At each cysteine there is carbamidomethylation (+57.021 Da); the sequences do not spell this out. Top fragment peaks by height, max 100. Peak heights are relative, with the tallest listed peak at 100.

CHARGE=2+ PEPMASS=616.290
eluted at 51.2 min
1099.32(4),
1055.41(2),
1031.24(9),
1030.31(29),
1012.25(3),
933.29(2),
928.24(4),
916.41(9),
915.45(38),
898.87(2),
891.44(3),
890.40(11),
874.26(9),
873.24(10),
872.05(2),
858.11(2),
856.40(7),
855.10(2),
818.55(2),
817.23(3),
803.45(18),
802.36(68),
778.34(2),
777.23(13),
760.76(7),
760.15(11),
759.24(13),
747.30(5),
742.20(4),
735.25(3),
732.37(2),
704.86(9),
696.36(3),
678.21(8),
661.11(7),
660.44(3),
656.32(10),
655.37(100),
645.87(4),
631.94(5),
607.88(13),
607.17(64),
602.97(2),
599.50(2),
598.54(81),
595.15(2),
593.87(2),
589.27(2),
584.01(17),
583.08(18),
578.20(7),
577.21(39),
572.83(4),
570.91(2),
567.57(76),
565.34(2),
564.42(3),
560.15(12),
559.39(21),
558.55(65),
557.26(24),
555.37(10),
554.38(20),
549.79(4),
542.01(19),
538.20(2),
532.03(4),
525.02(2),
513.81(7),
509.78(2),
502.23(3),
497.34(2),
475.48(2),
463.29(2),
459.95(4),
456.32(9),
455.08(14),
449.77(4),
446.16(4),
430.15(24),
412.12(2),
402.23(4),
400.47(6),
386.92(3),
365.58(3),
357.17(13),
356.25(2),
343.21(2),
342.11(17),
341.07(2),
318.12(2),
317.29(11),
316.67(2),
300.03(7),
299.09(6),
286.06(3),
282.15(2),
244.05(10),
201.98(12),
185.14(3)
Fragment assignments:
y2: 342.11
y3: 455.08
y4: 554.38
y5: 655.37
y6: 802.36
y7: 915.45
y8: 1030.31
b2: 201.98
b3: 317.29
b4: 430.15
b5: 577.21
b6: 678.21
b7: 777.23
b8: 890.40
y2-98: 244.05
y3-98: 357.17
y5-98: 557.26
b2-17: 185.14
b3-18: 299.09
b3-17: 300.03
b7-18: 759.24
b8-17: 873.24
a4: 402.23
precursor-98^2: 567.57
precursor-18^2: 607.17
b5 isotope: 578.20
y5 isotope: 656.32
b7 isotope: 778.34
y6 isotope: 803.45
b8 isotope: 891.44
y7 isotope: 916.41
y8 isotope: 1031.24
Candidates:
1. NSDLFTVLS[+79.9663]R, 0.99
PTMs: phosphorylation on S9
Matched intensity: 60%
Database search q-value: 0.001
Protein match: Protein furry homolog (Fry, E9Q8I9)
Location: 1928-1937
Species: Mus musculus

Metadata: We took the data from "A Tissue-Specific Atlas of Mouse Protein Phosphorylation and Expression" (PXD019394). The sample was obtained from Mus musculus. Conditions of this sample: run type: fraction series; material: testis; extract: phosphopeptides, SCX-IMAC enrichment; fraction: 4. Proteolysis was carried out with trypsin. Spectra were acquired by CID fragmentation; the instrument was LTQ Orbitrap. Fragment masses are of low resolution, good to about 0.5 m/z.